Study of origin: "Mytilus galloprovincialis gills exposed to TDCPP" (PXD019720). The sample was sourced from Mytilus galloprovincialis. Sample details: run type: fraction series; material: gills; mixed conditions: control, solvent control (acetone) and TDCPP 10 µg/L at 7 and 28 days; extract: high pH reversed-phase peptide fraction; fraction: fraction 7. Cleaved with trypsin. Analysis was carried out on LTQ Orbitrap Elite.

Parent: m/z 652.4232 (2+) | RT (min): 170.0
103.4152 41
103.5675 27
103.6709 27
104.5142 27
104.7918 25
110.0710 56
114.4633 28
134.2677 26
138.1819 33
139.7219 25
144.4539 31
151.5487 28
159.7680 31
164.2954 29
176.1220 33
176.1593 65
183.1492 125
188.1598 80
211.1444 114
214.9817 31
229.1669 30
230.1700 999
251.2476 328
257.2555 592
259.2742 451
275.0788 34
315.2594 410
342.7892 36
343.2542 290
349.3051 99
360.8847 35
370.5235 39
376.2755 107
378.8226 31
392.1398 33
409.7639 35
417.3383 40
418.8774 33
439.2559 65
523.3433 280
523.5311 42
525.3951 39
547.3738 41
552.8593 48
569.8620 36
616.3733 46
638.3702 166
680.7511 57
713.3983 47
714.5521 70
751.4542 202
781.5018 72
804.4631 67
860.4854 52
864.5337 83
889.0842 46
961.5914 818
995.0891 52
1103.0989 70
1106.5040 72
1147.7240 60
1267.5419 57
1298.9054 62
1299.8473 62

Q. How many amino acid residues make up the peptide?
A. 7 residues in total.

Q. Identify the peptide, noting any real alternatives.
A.
  (+229.16)-IPIIDFK(+229.16) [near certain]

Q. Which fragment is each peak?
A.
376.2755,y1 +K(+229.16)
523.3433,y2 +F
638.3702,y3 +D
751.4542,y4 +I
864.5337,y5 +I
961.5914,y6 +P
343.2542,b1 +(+229.16)-I
781.5018,b5
315.2594,a1
525.3951,a3
439.2559,internal PIID
230.1700,cleaved tag